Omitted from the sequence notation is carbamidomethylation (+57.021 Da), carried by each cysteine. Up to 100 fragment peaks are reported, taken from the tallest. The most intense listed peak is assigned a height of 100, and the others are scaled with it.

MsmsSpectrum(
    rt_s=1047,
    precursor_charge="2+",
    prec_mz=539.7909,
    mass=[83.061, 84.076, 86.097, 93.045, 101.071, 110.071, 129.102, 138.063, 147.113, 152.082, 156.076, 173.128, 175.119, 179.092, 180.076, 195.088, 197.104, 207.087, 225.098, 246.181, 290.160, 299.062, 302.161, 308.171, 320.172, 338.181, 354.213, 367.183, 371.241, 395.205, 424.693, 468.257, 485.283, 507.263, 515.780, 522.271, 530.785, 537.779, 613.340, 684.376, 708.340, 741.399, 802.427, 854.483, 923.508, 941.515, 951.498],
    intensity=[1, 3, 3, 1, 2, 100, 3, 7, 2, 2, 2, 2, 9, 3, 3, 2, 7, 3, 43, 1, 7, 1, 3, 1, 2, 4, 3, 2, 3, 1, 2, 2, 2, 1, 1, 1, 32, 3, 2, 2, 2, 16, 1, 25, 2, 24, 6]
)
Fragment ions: Imm-L/I (86.097) | Imm-Q (101.071) | Imm-H (110.071) | y1 (175.119) | a2 (197.104) | b2-18 (207.087) | b2 (225.098) | b3-18 (320.172) | b3 (338.181) | y3-17 (354.213) | y3 (371.241) | b4 (395.205) | y4-17 (468.257) | y4 (485.283) | parent-18^2+ (530.785) | y5 (613.340) | y6 (684.376) | b7 (708.340) | y7 (741.399) | y8 (854.483) | y9-18 (923.508) | y9 (941.515)
Peptide call: HSLGAQNPVR
Confidence: confident, 99%
Elemental formula: C45H75N17O14; Calculated monoisotopic mass: 1077.5679 Da; Matched intensity: 82%; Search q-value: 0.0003; Precursor neutral mass: 1077.567 Da; Residues whose order the peaks leave open: P8-V9

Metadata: Taxon: Musa AAB Group. The protein sample was treated with trypsin for digestion. These spectra were measured on Q Exactive.